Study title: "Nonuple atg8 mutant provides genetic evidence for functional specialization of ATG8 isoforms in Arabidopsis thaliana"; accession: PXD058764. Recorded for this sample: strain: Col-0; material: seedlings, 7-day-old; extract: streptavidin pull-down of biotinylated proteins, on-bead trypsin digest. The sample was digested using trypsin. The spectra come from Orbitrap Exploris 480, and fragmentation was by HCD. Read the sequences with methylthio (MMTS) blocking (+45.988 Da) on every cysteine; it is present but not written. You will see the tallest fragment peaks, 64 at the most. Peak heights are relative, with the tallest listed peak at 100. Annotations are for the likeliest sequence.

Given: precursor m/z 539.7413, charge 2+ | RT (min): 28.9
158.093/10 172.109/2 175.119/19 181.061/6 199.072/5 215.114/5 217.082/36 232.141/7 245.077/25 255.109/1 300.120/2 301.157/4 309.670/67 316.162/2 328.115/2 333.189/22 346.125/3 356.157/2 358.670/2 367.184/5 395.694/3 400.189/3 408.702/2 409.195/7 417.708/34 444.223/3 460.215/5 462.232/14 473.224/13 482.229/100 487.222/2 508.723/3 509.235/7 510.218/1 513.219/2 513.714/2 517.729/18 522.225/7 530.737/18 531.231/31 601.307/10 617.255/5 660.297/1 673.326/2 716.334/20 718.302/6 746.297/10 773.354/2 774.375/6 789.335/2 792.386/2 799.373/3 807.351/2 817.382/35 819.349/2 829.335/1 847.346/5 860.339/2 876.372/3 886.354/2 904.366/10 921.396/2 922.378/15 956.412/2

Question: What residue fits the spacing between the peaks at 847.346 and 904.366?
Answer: The distance between the peaks is 57.020, which fits the residue mass of glycine (G), 57.021.

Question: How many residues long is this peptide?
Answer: Residue count: 9.

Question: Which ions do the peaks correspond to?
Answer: 175.12 -> y1 | 232.14 -> y2 | 333.19 -> y3 | 462.23 -> y4 | 309.67 -> y5++ | 367.18 -> y6++ | 417.71 -> y7++ | 482.23 -> y8++ | 245.08 -> b2 | 346.13 -> b3 | 617.26 -> b5 | 746.30 -> b6 | 847.35 -> b7 | 904.37 -> b8 | 158.09 -> y1-NH3 | 215.11 -> y2-NH3 | 316.16 -> y3-NH3 | 444.22 -> y4-H2O | 601.31 -> y5-NH3 | 301.16 -> y5-NH3++ | 716.33 -> y6-NH3 | 358.67 -> y6-NH3++ | 817.38 -> y7-NH3 | 408.70 -> y7-H2O++ | 409.20 -> y7-NH3++ | 473.22 -> y8-H2O++ | 328.12 -> b3-H2O | 829.34 -> b7-H2O | 886.35 -> b8-H2O | 217.08 -> a2 | 718.30 -> a6 | 819.35 -> a7 | 876.37 -> a8 | 530.74 -> p-H2O++ | 531.23 -> p-NH3++

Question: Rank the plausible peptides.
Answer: {"DETDRETGR": "99%"}

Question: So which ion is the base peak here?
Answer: m/z 482.229 corresponds to y8++, i.e. the last 8 residues (ETDRETGR), charge 2+.

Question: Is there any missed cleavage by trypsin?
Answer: 1 skipped, after R5.